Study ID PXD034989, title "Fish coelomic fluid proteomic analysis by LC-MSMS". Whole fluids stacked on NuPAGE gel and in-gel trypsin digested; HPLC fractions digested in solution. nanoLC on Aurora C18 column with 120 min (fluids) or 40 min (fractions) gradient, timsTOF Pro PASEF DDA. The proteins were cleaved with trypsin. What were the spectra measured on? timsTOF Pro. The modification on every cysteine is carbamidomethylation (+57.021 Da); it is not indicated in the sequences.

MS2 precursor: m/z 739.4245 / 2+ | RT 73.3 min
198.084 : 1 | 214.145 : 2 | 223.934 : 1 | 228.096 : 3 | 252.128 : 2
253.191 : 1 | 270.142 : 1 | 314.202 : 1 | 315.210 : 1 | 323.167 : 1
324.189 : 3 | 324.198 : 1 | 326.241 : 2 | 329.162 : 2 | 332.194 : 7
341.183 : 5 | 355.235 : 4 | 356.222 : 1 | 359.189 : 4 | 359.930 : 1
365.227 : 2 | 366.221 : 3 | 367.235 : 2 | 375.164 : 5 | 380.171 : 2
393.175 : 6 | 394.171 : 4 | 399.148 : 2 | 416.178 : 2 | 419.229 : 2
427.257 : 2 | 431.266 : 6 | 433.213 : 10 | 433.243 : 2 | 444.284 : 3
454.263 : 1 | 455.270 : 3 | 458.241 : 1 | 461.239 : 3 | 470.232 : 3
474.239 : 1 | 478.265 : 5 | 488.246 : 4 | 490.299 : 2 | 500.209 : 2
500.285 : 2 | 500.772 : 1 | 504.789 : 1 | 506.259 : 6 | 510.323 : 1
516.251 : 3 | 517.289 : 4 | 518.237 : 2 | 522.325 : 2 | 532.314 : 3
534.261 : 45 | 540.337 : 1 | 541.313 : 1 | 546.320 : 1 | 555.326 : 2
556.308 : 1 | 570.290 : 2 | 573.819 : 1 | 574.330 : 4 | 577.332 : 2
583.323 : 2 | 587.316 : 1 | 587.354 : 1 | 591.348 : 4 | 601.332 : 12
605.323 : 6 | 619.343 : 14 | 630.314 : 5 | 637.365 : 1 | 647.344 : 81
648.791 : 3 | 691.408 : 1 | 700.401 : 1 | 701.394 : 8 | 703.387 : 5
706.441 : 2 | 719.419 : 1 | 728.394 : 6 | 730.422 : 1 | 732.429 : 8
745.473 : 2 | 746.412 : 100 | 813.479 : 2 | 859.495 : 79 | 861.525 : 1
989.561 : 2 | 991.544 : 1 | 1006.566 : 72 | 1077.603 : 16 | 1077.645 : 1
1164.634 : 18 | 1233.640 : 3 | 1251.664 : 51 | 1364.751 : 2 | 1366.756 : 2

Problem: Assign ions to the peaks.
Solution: {"433.213": "y4", "534.261": "y5", "647.344": "y6", "746.412": "y7", "859.495": "y8", "1006.566": "y9", "1077.603": "y10", "1164.634": "y11", "1251.664": "y12", "1364.751": "y13", "314.202": "b3", "619.343": "b6", "732.429": "b7", "516.251": "y5-H2O", "630.314": "y6-NH3", "573.819": "y11-H2O++", "454.263": "b5-H2O", "601.332": "b6-H2O", "813.479": "b8-H2O", "591.348": "a6", "730.422": "p-H2O++", "326.241": "int. IVL", "332.194": "int. AFI", "359.189": "int. LSSA", "393.175": "int. SSAF", "419.229": "int. SAFI", "431.266": "int. AFIV"}

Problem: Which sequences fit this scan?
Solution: ILSSAFIVLTNSGR
Match confidence: very high, 99%

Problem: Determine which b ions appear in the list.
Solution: b3, b6 and b7.

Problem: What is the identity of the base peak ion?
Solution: Assignment for m/z 746.412: y7, i.e. the last 7 residues (VLTNSGR), charge 1+.

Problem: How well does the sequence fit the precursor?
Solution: Calc. m/z 739.4223, error +3.0 ppm.